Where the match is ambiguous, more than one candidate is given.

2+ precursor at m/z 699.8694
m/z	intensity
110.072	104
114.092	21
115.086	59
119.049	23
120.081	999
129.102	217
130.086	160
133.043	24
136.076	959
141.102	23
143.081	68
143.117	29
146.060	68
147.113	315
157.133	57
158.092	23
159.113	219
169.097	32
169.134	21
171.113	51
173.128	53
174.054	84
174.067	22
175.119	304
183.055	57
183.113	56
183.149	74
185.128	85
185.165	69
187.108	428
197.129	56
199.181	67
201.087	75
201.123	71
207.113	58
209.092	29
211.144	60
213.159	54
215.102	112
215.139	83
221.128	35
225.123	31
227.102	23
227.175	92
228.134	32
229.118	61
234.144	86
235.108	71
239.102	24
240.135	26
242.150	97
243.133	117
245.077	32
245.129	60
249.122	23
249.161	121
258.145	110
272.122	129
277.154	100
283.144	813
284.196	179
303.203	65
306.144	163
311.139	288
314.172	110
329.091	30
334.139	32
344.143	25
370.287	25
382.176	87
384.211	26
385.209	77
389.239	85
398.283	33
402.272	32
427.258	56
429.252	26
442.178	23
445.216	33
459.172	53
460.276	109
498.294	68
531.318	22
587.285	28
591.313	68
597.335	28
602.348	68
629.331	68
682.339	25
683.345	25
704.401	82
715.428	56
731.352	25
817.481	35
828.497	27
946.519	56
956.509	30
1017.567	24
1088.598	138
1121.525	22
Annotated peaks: 120.081 immonium F | 136.076 immonium Y | 283.144 a2 | 147.113 y1 | 311.139 b2 | 129.102 y1-H2O | 306.144 YAA internal | 130.086 y1-NH3 | 1088.598 y10 | 272.122 AAE internal | 243.133 EL internal | 258.145 y2-H2O | 314.172 AEL internal | 460.276 y4 | 227.175 LL internal | 382.176 b3 | 185.128 AL internal | 389.239 y3 | 215.139 EL-CO internal | 704.401 y6 | 385.209 AAEL internal | 201.087 AE internal | 235.108 YA internal | 591.313 y5 | 143.081 AA internal | 199.181 LL-CO internal | 245.129 LM internal | 115.086 AA-CO internal | 207.113 YA-CO internal | 157.133 AL-CO internal | 946.519 y8 | 427.258 AELL internal | 817.481 y7 | 225.123 EL-H2O internal | 429.252 LLMA internal | 1017.567 y9
Plausible peptides:
1. FYAAELLMALEK - 99%
Modified residues: none | Monoisotopic mass: 1397.7265 Da | Mass error: -1.6 ppm | Share of listed intensity explained: 61% | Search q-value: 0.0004 | Observed mass: 1397.724 Da | Residues the ladder does not order: F1-Y2, L10-E11

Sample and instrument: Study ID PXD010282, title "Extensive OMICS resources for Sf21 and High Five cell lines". The study's record names Spodoptera frugiperda and Trichoplusia ni. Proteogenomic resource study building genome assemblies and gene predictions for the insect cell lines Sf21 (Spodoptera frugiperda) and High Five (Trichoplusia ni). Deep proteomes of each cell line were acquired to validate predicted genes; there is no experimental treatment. Experimental condition: strain: Sf21; material: cells; extract: tryptic peptides, high pH reversed-phase prefractionated; method: MaxQuant Andromeda peak list, HCD FTMS. Digest: trypsin. Processing: isotope clusters collapsed and converted to charge 1; other peaks left as measured.